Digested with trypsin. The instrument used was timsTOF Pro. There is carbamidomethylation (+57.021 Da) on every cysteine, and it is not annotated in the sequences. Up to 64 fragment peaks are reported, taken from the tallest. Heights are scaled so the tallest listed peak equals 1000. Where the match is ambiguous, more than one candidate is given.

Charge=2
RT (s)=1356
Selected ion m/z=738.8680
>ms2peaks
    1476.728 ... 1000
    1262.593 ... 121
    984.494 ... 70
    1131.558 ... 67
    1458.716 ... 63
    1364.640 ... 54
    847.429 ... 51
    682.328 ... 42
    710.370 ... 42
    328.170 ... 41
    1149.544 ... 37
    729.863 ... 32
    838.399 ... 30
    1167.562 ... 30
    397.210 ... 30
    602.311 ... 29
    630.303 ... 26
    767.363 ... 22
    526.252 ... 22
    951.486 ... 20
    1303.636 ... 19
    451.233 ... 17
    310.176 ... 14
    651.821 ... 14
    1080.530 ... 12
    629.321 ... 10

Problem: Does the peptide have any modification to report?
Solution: No modifications to list.

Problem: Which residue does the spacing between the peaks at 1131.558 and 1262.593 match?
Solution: It works out to 131.035, which fits methionine (M) (residue mass 131.040).

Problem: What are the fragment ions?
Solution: 310.176 is y2 +YK, 397.210 is y3 +S, 526.252 is y4 +E, 710.370 is y6 +AI, 847.429 is y7 +H, 984.494 is y8 +H, 1131.558 is y9 +F, 1262.593 is y10 +M, 682.328 is y11²⁺ +T, 630.303 is b5, 767.363 is b6 +H, 838.399 is b7 +A, 951.486 is b8 +I, 1080.530 is b9 +E, 1167.562 is b10 +S, 328.170 is b3-H2O, 1149.544 is b10-H2O, 602.311 is a5, 729.863 is parent-H2O²⁺, 1476.728 is parent

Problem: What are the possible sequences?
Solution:
- ITMFHHAIESYK [0.99]